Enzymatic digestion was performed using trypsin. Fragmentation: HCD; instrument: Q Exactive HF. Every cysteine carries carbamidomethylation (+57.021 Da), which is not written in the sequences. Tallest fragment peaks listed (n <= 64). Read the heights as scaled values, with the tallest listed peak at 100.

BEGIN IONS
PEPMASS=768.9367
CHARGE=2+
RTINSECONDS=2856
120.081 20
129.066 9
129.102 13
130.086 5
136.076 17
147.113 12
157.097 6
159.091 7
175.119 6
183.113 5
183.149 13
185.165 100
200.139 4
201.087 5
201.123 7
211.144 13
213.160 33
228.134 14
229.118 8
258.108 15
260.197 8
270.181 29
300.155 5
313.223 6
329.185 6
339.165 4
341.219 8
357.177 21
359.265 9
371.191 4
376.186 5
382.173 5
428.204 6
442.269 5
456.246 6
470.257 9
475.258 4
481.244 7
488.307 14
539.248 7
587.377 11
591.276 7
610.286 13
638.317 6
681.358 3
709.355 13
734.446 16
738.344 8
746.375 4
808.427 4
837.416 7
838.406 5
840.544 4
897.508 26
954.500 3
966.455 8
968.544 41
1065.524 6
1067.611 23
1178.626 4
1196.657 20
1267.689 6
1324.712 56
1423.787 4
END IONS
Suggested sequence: IVGAEVAYFVEVLK (prob. 0.99)
Modified residues: none; Elemental formula: C74H117N15O20; Explained intensity: 79%; Cleavages seen: 13 of 13; Neutral mass: 1535.859 Da; Order not shown by the fragments: none
Ion assignments:
- y1, 147.113
- y2, 260.197
- y3, 359.265
- y4, 488.307
- y5, 587.377
- y6, 734.446
- y7, 897.508
- y8, 968.544
- y9, 1067.611
- y10, 1196.657
- y11, 1267.689
- y12, 1324.712
- y13, 1423.787
- b2, 213.160
- b3, 270.181
- b4, 341.219
- b5, 470.257
- y1-H2O, 129.102
- y1-NH3, 130.086
- a2, 185.165
- a4, 313.223
- a5, 442.269
- int(GA), 129.066
- int(VG), 157.097
- int(AE), 201.087
- int(EV-CO), 201.123
- int(VGA), 228.134
- int(EV), 229.118
- int(GAE), 258.108
- int(AEV), 300.155
- int(VGAE), 357.177
- int(AEVA), 371.191
- int(FVE), 376.186
- int(AYF), 382.173
- int(FVEV), 475.258
- int(VAYF), 481.244
- int(YFVE), 539.248
- immonium F, 120.081
- immonium Y, 136.076